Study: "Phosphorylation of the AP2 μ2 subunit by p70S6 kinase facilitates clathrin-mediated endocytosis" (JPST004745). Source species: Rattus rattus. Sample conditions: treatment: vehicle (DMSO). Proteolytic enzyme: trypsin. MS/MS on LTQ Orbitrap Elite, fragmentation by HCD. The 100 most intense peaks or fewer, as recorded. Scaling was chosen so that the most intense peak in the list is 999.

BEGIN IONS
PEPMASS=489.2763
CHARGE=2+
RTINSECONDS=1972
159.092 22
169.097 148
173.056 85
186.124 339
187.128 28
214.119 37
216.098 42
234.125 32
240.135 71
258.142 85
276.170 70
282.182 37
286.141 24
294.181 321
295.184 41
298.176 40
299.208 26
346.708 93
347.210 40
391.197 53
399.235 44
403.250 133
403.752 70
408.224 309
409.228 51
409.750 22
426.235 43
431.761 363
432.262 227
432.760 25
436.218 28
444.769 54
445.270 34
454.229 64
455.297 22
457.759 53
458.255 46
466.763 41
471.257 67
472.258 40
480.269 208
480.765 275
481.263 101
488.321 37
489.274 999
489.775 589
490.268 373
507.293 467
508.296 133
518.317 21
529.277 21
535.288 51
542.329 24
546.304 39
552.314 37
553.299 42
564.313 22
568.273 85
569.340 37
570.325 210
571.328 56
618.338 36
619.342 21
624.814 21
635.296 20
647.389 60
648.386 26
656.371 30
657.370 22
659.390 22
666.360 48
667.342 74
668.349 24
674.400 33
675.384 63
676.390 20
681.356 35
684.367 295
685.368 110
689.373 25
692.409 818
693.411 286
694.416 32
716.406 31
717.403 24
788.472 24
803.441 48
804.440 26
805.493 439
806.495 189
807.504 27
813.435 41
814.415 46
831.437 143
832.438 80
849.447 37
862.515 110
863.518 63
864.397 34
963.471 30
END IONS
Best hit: DGKIFK(glut)R [fairly high, 90%]
Modified residues: glutarylation on K6
Formula: C44H72N12O13
Error: +4.0 ppm
Matched intensity: 38%
Backbone bonds with an ion: 3 of 6
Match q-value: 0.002
Neutral mass: 976.538 Da
Fragment matches:
489.274 precursor²⁺
489.775 precursor²⁺ M+1
805.493 y5
431.761 y6²⁺
480.765 precursor-NH3²⁺
432.262 y6²⁺ M+1
480.269 precursor-H2O²⁺
806.495 y5 M+1
403.250 y5²⁺
862.515 y6
481.263 precursor-NH3²⁺ M+1
173.056 b2
403.752 y5²⁺ M+1
863.518 y6 M+1
399.235 y2-H2O
546.304 y3-H2O
807.504 y5 M+2
299.208 int GKI
432.760 y6²⁺ M+2
788.472 y5-NH3
564.313 y3
659.390 y4-H2O